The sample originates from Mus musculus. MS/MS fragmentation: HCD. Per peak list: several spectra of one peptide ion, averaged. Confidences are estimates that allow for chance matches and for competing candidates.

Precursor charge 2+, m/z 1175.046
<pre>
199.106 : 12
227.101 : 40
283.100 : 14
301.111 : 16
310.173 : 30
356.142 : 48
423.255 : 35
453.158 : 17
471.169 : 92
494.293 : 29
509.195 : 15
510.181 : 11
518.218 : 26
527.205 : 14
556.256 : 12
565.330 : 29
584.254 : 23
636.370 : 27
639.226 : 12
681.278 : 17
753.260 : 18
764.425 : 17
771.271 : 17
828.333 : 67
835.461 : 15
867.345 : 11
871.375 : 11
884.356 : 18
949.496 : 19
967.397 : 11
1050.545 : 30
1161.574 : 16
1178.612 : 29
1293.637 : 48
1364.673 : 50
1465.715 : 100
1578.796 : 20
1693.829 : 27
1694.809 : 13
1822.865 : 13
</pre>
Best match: EGNPEEDITADQTNAQAAALYK
Match probability: 0.99
Next best: nothing close
Formula: C98H153N27O40
Calculated mass: 2348.0768 Da
Intensity explained: 85%
Backbone bonds with an ion: 17 of 21
Residues the ladder does not order: E1-N3, P4-E5, Y21-K22
Fragment matches:
<pre>
199.106 : 12 int(PE-CO)
227.101 : 40 int(PE)
283.100 : 14 b3-H2O
301.111 : 16 b3
310.173 : 30 y2
356.142 : 48 int(PEE)
423.255 : 35 y3
453.158 : 17 n/a
471.169 : 92 int(PEED)
494.293 : 29 y4
509.195 : 15 b5-H2O
510.181 : 11 b5-NH3
518.218 : 26 n/a
527.205 : 14 b5
556.256 : 12 n/a
565.330 : 29 y5
584.254 : 23 int(PEEDI)
636.370 : 27 y6
639.226 : 12 b6-NH3
681.278 : 17 n/a
753.260 : 18 b7-H2O
764.425 : 17 y7
771.271 : 17 b7
828.333 : 67 n/a
835.461 : 15 y8
867.345 : 11 n/a
871.375 : 11 n/a
884.356 : 18 b8
949.496 : 19 y9
967.397 : 11 b9-H2O
1050.545 : 30 y10
1161.574 : 16 y11-NH3
1178.612 : 29 y11
1293.637 : 48 y12
1364.673 : 50 y13
1465.715 : 100 y14
1578.796 : 20 y15
1693.829 : 27 y16
1694.809 : 13 y16+i
1822.865 : 13 y17
</pre>